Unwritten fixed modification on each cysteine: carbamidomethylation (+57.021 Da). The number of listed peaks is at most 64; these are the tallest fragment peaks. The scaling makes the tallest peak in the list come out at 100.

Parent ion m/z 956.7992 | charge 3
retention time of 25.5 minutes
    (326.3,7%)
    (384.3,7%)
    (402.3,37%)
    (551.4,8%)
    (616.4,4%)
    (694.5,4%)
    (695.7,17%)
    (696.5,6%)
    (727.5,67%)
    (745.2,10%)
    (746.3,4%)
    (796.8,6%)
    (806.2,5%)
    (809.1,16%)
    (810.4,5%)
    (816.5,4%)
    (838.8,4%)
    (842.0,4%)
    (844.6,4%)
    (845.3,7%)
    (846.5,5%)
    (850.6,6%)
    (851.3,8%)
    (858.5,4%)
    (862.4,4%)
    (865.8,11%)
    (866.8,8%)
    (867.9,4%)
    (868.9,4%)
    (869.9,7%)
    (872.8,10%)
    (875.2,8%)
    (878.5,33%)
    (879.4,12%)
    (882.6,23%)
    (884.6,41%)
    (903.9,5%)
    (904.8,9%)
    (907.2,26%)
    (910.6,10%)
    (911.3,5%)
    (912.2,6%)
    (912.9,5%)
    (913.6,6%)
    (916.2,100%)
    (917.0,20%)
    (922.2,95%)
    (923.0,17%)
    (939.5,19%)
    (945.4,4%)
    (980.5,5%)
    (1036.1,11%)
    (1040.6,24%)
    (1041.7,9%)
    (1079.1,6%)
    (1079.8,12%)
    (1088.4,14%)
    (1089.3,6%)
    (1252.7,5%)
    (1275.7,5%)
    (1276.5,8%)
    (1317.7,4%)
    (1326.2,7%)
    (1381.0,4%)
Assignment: MTGAGLRESHPHDVQITKESPNYTIS
Confidence: very likely, 90%
PTMs: none
Precursor error: -4.0 ppm
Share of listed intensity explained: 40%
From protein: Inosine-5'-monophosphate dehydrogenase (guaB, P21879)
Organism: Bacillus subtilis
Residues whose order the peaks leave open: M1-E8, S9-H10, P11-D13, E19-S20, P21-I25
Identified fragments:
y6: 694.5
y8: 910.6
y11: 1252.7
b8: 816.5
b10: 1040.6
b13(2+): 695.7
b14(2+): 745.2
b15(2+): 809.1
b16(2+): 865.8
b17(2+): 916.2
b20(2+): 1088.4
b25(3+): 922.2
b17-18(2+) or y25-18(3+): 907.2
b10 isotope: 1041.7

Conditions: In terms of species, the sample is from Bacillus subtilis subsp. subtilis str. 168. Recorded for this sample: strain: 168 trp+; material: cells (intracellular proteins); extract: Arg-C digest; method: LTQ Orbitrap Elite, CID. Fragmentation by CID. Expect fragment mass errors of up to 0.5 m/z.